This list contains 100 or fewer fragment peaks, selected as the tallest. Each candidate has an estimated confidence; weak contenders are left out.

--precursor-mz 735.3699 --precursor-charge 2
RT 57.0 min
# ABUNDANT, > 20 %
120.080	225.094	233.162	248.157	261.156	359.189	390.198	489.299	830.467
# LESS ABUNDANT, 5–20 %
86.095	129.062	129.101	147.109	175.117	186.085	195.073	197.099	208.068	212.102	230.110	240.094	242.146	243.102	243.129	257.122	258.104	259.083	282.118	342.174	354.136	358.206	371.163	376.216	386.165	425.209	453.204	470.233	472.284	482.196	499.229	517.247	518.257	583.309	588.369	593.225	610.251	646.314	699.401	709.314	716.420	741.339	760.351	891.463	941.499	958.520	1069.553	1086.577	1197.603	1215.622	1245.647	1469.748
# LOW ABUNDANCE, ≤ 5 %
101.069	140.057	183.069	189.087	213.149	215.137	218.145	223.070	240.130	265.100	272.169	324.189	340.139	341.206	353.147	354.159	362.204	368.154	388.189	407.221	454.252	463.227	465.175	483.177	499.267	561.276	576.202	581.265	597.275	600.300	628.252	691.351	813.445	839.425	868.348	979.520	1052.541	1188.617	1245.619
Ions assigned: 120.080 [immonium F], 225.094 [b2+], 390.198 [b8++], 891.463 [y8+], 342.174 [y3-NH3+], 197.099 [a2+], 1245.647 [y12+], 282.118 [b3+], 86.095 [immonium L/I], 175.117 [y1+], 561.276 [b6-H2O+], 1188.617 [y11+], 272.169 [y2+], 691.351 [y6+]
Best candidate: SHGPTVSIFNASPR [high, 90%]
Modified residues: none
Calculated monoisotopic mass: 1468.7423 Da
Error: -11.6 ppm
Matched intensity: 18%
Bonds covered: 6 of 13
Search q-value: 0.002
Observed mass: 1468.725 Da
Residues the ladder does not order: S1-H2, P4-V6, S7-I8, F9-S12

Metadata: Sample details: organism: Leptospira biflexa; strain: serovar Patoc strain Patoc 1 (Paris); fraction: gel section 5. The protease here was trypsin. The instrument used was Q Exactive.